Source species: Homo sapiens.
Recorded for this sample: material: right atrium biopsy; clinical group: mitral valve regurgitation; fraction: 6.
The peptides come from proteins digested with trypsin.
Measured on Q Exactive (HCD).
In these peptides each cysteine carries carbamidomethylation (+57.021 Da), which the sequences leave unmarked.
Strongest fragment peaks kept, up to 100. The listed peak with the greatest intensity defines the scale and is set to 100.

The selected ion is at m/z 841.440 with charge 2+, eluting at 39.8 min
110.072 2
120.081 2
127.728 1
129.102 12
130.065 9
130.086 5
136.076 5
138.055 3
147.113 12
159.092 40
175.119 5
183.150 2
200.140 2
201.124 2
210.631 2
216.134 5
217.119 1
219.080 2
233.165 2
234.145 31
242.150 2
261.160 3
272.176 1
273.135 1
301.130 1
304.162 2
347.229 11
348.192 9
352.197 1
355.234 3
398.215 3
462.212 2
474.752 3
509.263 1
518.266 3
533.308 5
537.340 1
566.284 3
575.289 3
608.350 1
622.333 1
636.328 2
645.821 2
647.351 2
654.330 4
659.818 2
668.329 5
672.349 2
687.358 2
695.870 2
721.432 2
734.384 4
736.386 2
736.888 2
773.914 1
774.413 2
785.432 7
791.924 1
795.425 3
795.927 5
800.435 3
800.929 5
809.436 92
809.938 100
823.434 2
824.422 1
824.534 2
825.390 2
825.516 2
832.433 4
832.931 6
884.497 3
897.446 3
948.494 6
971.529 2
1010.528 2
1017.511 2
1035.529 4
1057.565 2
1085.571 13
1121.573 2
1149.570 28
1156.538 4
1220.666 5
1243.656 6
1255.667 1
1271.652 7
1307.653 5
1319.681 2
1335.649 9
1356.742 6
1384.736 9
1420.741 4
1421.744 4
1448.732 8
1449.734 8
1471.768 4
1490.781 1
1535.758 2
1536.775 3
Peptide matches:
  AM[+15.9949]SRPILYSNWLSK (prob. 0.99)
Backbone bonds with an ion: 10 of 13 | Species: Homo sapiens | Precursor neutral mass: 1680.865 Da | Stretches of unproven order: A1-M2, S3-R4, P5-I6
Peak assignments:
809.94 precursor-CH4SO++ isotope
809.44 precursor-CH4SO++
159.09 imm. W
234.15 y2+
1149.57 b10+
1085.57 b10-CH4SO+
129.10 y1-H2O+
147.11 y1+
347.23 y3+
1335.65 b11+
1384.74 b12-CH4SO+
1449.73 b12+ isotope
1448.73 b12+
785.43 b7+
1271.65 b11-CH4SO+
948.49 b8+
832.93 precursor-NH3++
216.13 y2-H2O+
1220.67 y10+
1307.65 a11+
130.09 y1-NH3+
136.08 imm. Y
533.31 y4+
668.33 b11++
1421.74 a12+ isotope
734.38 y6+
1420.74 a12+
1471.77 b13-CH4SO+
832.43 precursor-H2O++
1035.53 b9+
884.50 b8-CH4SO+
897.45 y7+
566.28 b10-H2O++
474.75 b8++
518.27 b9++
1536.78 b13+ isotope
398.22 b4-CH4SO+
575.29 b10++
721.43 b7-CH4SO+
672.35 b6+
462.21 b4+
971.53 b9-CH4SO+
1010.53 y8+
1535.76 b13+
1121.57 a10+
659.82 b11-NH3++
647.35 y5+
219.08 b2+
1017.51 b9-H2O+
509.26 b9-H2O++
217.12 y2-NH3+
608.35 b6-CH4SO+